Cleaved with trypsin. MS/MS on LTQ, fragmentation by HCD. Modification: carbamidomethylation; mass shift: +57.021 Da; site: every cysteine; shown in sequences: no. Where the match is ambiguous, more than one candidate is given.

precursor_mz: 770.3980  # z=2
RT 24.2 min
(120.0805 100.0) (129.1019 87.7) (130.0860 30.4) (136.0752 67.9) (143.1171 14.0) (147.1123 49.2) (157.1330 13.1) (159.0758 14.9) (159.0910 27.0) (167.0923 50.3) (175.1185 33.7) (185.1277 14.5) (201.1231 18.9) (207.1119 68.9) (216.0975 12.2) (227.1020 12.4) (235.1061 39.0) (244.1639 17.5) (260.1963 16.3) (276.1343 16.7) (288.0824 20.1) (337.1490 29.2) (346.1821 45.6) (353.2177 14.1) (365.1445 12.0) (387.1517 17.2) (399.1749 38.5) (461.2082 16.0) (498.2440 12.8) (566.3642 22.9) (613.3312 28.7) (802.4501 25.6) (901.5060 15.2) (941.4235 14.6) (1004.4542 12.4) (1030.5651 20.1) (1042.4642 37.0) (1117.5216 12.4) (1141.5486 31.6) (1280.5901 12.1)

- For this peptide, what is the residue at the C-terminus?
  Lysine (K)

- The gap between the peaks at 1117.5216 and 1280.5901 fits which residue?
  Spacing 163.0685 -> tyrosine (Y), residue mass 163.0633.

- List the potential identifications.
  SFFQEVHELYIK
Est. probability: 0.99

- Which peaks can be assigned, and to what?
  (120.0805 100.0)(imm F) (129.1019 87.7)(y1-H2O) (130.0860 30.4)(y1-NH3) (136.0752 67.9)(imm Y) (143.1171 14.0)(none) (147.1123 49.2)(y1) (157.1330 13.1)(none) (159.0758 14.9)(none) (159.0910 27.0)(none) (167.0923 50.3)(none) (175.1185 33.7)(none) (185.1277 14.5)(none) (201.1231 18.9)(none) (207.1119 68.9)(a2) (216.0975 12.2)(none) (227.1020 12.4)(none) (235.1061 39.0)(b2) (244.1639 17.5)(none) (260.1963 16.3)(y2) (276.1343 16.7)(int FQ) (288.0824 20.1)(none) (337.1490 29.2)(none) (346.1821 45.6)(none) (353.2177 14.1)(none) (365.1445 12.0)(none) (387.1517 17.2)(none) (399.1749 38.5)(none) (461.2082 16.0)(none) (498.2440 12.8)(none) (566.3642 22.9)(none) (613.3312 28.7)(none) (802.4501 25.6)(y6) (901.5060 15.2)(y7) (941.4235 14.6)(none) (1004.4542 12.4)(b8) (1030.5651 20.1)(y8) (1042.4642 37.0)(none) (1117.5216 12.4)(b9) (1141.5486 31.6)(none) (1280.5901 12.1)(b10)

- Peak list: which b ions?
  b2, b8, b9 and b10.

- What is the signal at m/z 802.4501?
  The ion observed at m/z 802.4501 is y6. It represents the last 6 residues (HELYIK), charge 1+.

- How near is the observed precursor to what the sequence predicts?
  Referenced to the computed m/z of 770.3957, the error is +2.9 ppm.